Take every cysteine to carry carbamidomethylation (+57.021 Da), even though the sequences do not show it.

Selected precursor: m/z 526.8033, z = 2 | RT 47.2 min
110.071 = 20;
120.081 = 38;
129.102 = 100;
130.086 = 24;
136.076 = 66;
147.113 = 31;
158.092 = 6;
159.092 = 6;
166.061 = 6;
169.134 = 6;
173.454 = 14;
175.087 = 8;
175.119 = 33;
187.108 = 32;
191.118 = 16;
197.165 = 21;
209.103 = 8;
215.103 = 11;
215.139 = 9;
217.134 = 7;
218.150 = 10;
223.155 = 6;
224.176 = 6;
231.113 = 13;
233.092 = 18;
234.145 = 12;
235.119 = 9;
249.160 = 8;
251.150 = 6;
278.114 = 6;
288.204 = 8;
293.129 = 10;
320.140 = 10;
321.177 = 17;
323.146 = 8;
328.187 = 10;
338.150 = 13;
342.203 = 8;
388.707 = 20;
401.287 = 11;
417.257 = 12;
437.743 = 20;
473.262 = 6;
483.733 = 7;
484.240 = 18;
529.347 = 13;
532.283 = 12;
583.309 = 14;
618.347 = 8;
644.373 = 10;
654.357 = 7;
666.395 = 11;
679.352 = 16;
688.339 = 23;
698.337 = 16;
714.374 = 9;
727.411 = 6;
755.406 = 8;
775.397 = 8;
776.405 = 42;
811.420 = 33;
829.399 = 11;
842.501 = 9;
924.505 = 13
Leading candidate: KIIDVYSSK (prob. 99%)
PTMs: none
Calculated mass: 1051.5914 Da
Error: +0.7 ppm
Intensity explained: 37%
Bonds covered: 8 of 8
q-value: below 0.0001
Source protein: Phospholipase, patatin family (HMPREF0397_1968, D5RFI3)
Precursor neutral mass: 1051.592 Da
Labelled peaks: y1-H2O (129.102) | Y immonium (136.076) | y7 (811.420) | y1 (147.113) | y1-NH3 (130.086) | y4 (484.240) | y3 (321.177) | y6 (698.337) | y5 (583.309) | y8 (924.505) | y2 (234.145) | IDV internal (328.187) | IID internal (342.203) | b2-H2O (224.176)

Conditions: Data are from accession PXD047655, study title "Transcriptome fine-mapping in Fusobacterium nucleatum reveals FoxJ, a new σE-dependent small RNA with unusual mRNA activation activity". Origin (species): Fusobacterium nucleatum subsp. nucleatum ATCC 23726. Sample details: strain: ATCC 23726; material: cells; genome: NZ_CP028109.1. Digestion protease: trypsin. Mass spectrometer Orbitrap Fusion, fragmentation HCD.